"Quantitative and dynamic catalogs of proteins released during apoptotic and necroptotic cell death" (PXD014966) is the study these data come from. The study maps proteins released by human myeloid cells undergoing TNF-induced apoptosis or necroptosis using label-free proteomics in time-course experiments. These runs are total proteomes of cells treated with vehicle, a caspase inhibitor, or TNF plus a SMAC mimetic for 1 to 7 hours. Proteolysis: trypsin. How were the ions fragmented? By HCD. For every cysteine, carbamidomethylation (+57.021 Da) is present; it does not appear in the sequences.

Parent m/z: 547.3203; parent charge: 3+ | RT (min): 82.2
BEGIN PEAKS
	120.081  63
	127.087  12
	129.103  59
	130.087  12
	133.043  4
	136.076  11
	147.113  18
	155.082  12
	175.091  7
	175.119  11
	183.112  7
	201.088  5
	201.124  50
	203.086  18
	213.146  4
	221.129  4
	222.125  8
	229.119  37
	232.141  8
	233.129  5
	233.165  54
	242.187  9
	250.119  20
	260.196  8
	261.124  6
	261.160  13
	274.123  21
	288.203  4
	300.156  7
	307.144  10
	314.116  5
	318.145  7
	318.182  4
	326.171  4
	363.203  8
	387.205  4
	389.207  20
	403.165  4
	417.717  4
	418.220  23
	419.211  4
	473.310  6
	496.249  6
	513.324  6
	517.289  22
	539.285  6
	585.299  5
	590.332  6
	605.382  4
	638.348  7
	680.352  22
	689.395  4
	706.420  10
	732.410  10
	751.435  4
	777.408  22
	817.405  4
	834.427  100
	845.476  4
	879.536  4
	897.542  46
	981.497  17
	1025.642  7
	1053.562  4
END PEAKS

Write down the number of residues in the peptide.
Its length is 15 residues.

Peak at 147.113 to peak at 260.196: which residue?
Delta = 113.083; match: leucine or isoleucine (L/I) (residue mass 113.084).

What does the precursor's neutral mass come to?
M = (m/z − 1.00728) × 3 = 1638.939 Da.

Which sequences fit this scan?
VEAMALKPDLVNVIK 99%

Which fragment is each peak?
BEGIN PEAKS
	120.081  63 none
	127.087  12 none
	129.103  59 y1-H2O
	130.087  12 y1-NH3
	133.043  4 none
	136.076  11 none
	147.113  18 y1
	155.082  12 none
	175.091  7 none
	175.119  11 none
	183.112  7 none
	201.088  5 none
	201.124  50 a2
	203.086  18 none
	213.146  4 none
	221.129  4 none
	222.125  8 none
	229.119  37 b2
	232.141  8 none
	233.129  5 none
	233.165  54 none
	242.187  9 y2-H2O
	250.119  20 none
	260.196  8 y2
	261.124  6 none
	261.160  13 none
	274.123  21 internal-AMA
	288.203  4 none
	300.156  7 b3
	307.144  10 none
	314.116  5 none
	318.145  7 none
	318.182  4 none
	326.171  4 internal-PDL
	363.203  8 b7-H2O^2+
	387.205  4 internal-AMAL
	389.207  20 none
	403.165  4 internal-EAMA
	417.717  4 none
	418.220  23 none
	419.211  4 none
	473.310  6 y4
	496.249  6 none
	513.324  6 y9^2+
	517.289  22 none
	539.285  6 internal-PDLVN
	585.299  5 none
	590.332  6 none
	605.382  4 y11^2+
	638.348  7 none
	680.352  22 none
	689.395  4 none
	706.420  10 y13^2+
	732.410  10 none
	751.435  4 none
	777.408  22 none
	817.405  4 none
	834.427  100 none
	845.476  4 none
	879.536  4 y8-H2O
	897.542  46 y8
	981.497  17 none
	1025.642  7 y9
	1053.562  4 none
END PEAKS

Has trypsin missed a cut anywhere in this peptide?
None present.

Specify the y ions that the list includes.
y1, y2, y4, y8, y9, y11 and y13.

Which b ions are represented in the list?
b2 and b3.

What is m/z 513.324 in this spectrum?
The identity of the m/z 513.324 peak is y9^2+: the last 9 residues (KPDLVNVIK), charge 2+.